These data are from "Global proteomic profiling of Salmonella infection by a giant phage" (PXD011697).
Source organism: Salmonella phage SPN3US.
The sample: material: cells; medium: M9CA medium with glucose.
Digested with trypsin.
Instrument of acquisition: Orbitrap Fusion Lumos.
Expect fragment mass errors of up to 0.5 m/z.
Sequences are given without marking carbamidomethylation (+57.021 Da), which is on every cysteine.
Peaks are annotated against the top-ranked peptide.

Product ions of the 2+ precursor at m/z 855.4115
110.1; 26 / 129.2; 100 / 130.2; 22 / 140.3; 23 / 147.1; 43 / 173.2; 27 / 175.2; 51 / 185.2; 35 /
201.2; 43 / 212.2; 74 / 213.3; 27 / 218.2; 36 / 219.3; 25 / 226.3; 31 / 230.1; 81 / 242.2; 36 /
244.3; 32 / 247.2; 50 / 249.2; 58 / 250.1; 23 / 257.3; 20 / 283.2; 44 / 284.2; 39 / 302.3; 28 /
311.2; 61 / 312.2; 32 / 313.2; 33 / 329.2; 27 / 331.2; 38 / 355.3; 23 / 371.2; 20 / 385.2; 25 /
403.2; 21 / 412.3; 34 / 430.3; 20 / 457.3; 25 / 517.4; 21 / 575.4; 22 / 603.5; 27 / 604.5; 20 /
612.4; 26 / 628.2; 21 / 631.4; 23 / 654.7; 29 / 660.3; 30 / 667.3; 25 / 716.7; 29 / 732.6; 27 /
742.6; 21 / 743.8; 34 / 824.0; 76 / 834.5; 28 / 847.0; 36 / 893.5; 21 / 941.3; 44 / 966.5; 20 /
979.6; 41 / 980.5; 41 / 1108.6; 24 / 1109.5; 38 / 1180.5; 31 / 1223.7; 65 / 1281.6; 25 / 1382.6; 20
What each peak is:
* 129.2 = b2
* 147.1 = y1
* 218.2 = y2
* 230.1 = b3
* 311.2 = b4-H2O
* 313.2 = y3-H2O
* 329.2 = b4
* 331.2 = y3
* 412.3 = b5-H2O
* 430.3 = b5
* 517.4 = y4
* 631.4 = y6
* 732.6 = y7
* 979.6 = y9
* 1108.6 = y10
Likeliest peptide: GATVTTAESCTGGWLAK (secure)
Modifications: only the fixed ones | Formula: C72H116N20O26S | Error: -0.3 ppm | Share of listed intensity explained: 28%